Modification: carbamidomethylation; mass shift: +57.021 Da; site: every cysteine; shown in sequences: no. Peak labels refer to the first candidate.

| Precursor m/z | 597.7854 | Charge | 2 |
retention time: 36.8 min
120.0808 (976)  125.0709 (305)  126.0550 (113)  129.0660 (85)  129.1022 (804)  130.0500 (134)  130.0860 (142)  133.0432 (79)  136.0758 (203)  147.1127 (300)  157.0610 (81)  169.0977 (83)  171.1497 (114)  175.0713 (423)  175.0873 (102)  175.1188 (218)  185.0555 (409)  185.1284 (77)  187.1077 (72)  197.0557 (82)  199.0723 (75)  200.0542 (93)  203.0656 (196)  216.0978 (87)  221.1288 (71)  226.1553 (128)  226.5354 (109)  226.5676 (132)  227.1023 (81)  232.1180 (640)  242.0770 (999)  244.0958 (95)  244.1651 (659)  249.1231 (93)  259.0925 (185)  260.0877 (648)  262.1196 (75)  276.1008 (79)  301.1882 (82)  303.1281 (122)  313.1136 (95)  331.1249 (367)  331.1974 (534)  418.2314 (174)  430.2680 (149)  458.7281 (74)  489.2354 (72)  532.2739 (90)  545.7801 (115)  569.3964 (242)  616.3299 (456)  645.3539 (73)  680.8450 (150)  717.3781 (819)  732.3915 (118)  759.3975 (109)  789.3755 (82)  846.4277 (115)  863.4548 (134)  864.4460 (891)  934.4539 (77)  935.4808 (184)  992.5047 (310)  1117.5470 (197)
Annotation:
  147.1127 y1 +K
  244.1651 y2 +P
  331.1974 y3 +S
  430.2680 y4 +V
  616.3299 y6 +GE
  717.3781 y7 +T
  864.4460 y8 +F
  935.4808 y9 +A
  992.5047 y10 +G
  203.0656 b2 +DS
  260.0877 b3 +G
  331.1249 b4 +A
  129.1022 y1-H2O
  130.0860 y1-NH3
  226.1553 y2-H2O
  846.4277 y8-H2O
  185.0555 b2-H2O
  242.0770 b3-H2O
  313.1136 b4-H2O
  175.0713 a2
  303.1281 a4
  129.0660 int(GA)
  169.0977 int(VS-H2O)
  187.1077 int(VS)
  216.0978 int(SGA)
  221.1288 int(FT-CO)
  249.1231 int(FT)
  120.0808 immonium F
Possible peptides:
#1 DSGAFTGEVSPK (secure, 99%)
Modified residues: none
Share of listed intensity explained: 68%
Bonds covered: 9 of 11
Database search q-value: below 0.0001
Organism: Fervidobacterium pennivorans
Peptide ends: one end was not made by the enzyme

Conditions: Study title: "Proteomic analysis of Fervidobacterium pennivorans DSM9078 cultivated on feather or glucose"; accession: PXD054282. The biological source of the sample is Fervidobacterium pennivorans DSM 9078. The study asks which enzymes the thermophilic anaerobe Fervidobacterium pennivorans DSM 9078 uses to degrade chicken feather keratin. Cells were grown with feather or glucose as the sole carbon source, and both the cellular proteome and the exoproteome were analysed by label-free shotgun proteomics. Proteins were extracted by bead-beating, briefly run into SDS-PAGE as a single band, alkylated and digested with trypsin. Peptides were analysed on an Orbitrap Exploris 480 in data-dependent mode and quantified by spectral counting. The digest was prepared with trypsin. Recorded on Orbitrap Exploris 480.